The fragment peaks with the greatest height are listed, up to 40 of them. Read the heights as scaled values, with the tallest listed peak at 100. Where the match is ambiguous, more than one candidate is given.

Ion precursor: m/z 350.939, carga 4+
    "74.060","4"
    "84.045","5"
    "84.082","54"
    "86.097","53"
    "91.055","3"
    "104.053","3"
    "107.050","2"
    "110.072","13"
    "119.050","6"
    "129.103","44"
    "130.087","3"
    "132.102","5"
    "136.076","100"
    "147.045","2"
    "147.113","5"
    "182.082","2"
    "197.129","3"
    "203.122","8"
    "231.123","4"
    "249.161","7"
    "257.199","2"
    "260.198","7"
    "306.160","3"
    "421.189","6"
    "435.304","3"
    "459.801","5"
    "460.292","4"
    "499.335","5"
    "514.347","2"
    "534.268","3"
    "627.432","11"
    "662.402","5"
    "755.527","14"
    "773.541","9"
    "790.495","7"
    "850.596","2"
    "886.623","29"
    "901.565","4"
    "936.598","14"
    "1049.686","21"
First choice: KTKDKHEIDRM, 0.90
Explained intensity: 30%
Bond coverage: 3 of 10
Peak assignments: 74.060 is immonium T; 84.045 is immonium E-H2O; 84.082 is immonium K-NH3; 86.097 is immonium L/I; 104.053 is immonium M; 110.072 is immonium H; 306.160 is y2; 421.189 is y3; 534.268 is y4

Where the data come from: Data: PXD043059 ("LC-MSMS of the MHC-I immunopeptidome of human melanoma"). The sample was sourced from Homo sapiens. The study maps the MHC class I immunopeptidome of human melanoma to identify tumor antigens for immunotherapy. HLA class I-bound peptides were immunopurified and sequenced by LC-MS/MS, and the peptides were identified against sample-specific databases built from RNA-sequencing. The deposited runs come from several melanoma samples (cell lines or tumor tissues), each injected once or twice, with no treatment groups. The analysis was done without digesting the sample with a protease. Spectrometer: orbitrap.